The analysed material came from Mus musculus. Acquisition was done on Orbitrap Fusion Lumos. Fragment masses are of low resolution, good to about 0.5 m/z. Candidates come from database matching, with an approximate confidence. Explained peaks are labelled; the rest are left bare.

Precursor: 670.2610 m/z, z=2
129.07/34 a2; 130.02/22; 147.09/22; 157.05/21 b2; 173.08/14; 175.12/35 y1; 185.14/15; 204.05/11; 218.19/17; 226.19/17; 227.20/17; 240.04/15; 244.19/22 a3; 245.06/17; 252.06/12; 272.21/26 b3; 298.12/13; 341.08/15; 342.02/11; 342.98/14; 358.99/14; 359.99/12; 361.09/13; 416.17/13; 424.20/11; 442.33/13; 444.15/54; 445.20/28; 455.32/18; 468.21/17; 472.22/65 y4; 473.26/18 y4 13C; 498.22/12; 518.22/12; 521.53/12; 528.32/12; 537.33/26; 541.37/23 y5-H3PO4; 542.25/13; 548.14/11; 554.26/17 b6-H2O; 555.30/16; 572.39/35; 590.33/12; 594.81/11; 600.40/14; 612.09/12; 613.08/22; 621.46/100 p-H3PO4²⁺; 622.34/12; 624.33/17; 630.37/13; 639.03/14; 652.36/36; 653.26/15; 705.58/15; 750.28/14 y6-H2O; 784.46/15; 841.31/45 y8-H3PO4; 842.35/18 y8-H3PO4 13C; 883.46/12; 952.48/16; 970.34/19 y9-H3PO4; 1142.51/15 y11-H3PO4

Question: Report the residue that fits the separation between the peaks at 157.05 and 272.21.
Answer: Observed 115.16, residue mass 115.03, matched to aspartate (D).

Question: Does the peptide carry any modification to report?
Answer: Yes, namely phosphorylation on S8.

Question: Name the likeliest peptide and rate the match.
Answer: VGDEGNES(+79.97)PAER, 0.99

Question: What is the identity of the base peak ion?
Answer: For m/z 621.46, the assignment is p-H3PO4²⁺: the whole peptide after loss of phosphoric acid.